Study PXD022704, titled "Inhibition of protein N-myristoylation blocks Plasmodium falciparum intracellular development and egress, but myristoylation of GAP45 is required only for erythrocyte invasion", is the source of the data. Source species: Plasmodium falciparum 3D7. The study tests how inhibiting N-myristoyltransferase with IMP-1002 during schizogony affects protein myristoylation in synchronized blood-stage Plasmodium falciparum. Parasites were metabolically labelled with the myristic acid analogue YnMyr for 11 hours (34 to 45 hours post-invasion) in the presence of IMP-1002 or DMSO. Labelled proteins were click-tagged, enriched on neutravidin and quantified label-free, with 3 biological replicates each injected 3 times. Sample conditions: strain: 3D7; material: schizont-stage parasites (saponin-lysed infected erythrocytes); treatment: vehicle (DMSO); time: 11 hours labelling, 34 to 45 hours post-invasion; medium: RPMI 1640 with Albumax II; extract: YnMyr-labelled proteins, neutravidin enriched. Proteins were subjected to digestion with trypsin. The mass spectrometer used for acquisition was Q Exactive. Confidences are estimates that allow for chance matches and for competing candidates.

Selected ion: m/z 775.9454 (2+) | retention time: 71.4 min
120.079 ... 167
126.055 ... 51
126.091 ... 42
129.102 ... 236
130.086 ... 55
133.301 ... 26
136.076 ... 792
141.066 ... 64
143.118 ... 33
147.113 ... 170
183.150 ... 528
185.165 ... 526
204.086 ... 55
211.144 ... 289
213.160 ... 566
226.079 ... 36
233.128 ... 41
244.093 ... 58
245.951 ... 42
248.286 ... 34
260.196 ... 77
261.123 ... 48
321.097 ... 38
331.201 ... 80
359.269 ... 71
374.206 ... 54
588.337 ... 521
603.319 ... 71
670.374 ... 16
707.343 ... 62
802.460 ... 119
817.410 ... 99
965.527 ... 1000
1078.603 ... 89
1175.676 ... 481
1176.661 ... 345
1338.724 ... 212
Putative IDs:
1. VLYPIYTENVVLK | near certain, 99%
Calculated mass: 1549.8756 Da | Precursor mass error: +0.4 ppm | Explained intensity: 83% | Bond coverage: 8 of 12 | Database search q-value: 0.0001 | Residues the ladder does not order: V1-L2, T7-V10
Fragment assignments:
147.11: y1
260.20: y2
359.27: y3
802.46: y7
965.53: y8
1078.60: y9
1175.68: y10
588.34: y10++
1338.72: y11
213.16: b2
129.10: y1-H2O
130.09: y1-NH3
185.17: a2
183.15: int(PI-CO)
211.14: int(PI)
226.08: int(EN-H2O)
233.13: int(YP-CO)
244.09: int(EN)
261.12: int(YP)
374.21: int(LYP)
136.08: imm. Y